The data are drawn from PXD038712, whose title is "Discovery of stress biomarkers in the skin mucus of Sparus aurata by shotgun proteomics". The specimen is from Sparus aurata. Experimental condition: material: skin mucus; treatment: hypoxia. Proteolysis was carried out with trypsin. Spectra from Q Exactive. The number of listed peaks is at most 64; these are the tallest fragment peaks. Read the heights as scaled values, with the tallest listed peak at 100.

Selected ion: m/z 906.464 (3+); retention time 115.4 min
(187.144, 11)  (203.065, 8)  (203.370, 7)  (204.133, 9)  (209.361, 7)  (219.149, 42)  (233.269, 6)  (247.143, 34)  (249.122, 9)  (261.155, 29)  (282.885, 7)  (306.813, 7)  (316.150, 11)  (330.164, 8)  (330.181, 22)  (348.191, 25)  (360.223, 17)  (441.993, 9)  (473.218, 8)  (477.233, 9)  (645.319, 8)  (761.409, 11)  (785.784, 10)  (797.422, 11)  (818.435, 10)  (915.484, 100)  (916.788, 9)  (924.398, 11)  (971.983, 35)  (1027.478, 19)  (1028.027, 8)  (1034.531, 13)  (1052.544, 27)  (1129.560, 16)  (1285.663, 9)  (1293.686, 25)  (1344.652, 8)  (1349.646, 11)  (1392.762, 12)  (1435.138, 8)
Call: VFTLDSLGYEAEVGAIHPGGTTAAVGGK (0.90)
Formula: C121H189N31O40
Monoisotopic mass: 2716.3708 Da
Explained intensity: 67%
Cleavages seen: 12 of 27
Species: Sparus aurata
Order not shown by the fragments: V1-F2, L4-S6, L7-E12, G14-I16, G20-A24, G27-K28
Ion assignments:
- internal DS, 203.065
- y2, 204.133
- a2, 219.149
- b2, 247.143
- internal FT, 249.122
- y3, 261.155
- internal LDS, 316.150
- internal TLD, 330.164
- b3-H2O, 330.181
- b3, 348.191
- y4, 360.223
- internal FTLD, 477.233
- b6-H2O, 645.319
- y9, 761.409
- y10, 818.435
- y11, 915.484
- y22++, 1028.027
- y12-H2O, 1034.531
- y12, 1052.544
- y15, 1293.686
- y16, 1392.762